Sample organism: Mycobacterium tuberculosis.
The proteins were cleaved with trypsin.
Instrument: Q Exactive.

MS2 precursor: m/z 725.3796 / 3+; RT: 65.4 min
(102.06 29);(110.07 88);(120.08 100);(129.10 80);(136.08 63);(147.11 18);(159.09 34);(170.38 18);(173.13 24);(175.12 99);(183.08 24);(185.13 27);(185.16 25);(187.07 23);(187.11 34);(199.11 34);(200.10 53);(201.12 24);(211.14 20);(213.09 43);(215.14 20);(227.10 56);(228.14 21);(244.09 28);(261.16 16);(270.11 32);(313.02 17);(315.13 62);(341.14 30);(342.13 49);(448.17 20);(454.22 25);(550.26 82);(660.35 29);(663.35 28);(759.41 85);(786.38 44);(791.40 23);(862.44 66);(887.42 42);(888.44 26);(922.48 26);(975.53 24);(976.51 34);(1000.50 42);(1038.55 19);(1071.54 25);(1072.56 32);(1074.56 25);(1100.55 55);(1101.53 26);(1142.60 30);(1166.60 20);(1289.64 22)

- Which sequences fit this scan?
  GRFDAIVPDEVIAQLPYDR 99%

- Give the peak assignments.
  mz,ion
102.06,immonium E
120.08,immonium F
136.08,immonium Y
175.12,y1
342.13,internal PDE
550.26,y4
660.35,b6
663.35,y5
759.41,b7
791.40,y6
862.44,y7
975.53,y8
1000.50,b18++
1100.55,b10